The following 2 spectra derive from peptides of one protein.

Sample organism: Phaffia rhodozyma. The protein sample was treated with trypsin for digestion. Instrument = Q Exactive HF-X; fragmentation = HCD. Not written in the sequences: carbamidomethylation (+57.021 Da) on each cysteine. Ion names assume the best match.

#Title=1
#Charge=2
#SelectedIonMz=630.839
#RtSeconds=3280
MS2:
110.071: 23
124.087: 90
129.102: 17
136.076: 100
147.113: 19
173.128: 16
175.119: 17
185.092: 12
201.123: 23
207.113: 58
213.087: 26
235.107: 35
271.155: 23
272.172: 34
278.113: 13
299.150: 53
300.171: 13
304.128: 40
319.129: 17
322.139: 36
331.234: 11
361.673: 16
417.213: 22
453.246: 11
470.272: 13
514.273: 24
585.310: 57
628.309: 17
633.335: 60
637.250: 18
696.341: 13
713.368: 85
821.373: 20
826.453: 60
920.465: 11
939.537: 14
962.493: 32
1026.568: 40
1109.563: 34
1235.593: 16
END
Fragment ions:
mz,ion
175.119,y1
272.172,y2
514.273,y4
585.310,y5
713.368,y6
826.453,y7
939.537,y8
470.272,y8 2+
1026.568,y9
235.107,b2
322.139,b3
696.341,y6-NH3
304.128,b3-H2O
417.213,b4-H2O
207.113,a2
173.128,internal SL-CO
201.123,internal SL
136.076,immonium Y
Peptide candidates:
* AYSLLQANQPR (firm)

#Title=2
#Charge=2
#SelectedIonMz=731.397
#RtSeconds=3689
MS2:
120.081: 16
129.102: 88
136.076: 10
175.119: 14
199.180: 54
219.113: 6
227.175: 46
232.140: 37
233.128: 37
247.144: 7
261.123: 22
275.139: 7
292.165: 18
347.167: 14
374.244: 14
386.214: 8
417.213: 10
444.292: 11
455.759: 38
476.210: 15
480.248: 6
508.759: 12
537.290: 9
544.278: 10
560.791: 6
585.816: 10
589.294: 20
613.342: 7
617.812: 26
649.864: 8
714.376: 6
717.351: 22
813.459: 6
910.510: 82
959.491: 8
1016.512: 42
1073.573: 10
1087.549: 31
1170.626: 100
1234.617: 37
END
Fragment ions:
mz,ion
175.119,y1
386.214,y3
613.342,y5
813.459,y7
910.510,y8
455.759,y8 2+
1073.573,y9
537.290,y9 2+
1170.626,y10
585.816,y10 2+
649.864,y11 2+
292.165,b2
275.139,b2-NH3
136.076,immonium Y
Peptide candidates:
* YKPYPSINLPNR (firm)

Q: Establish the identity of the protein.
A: 2-isopropylmalate synthase (A0A0F7SIS5).

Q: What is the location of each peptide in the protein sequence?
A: YKPYPSINLPNR (29-40), AYSLLQANQPR (476-486).

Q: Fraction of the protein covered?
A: 23 of 639 residues (4%).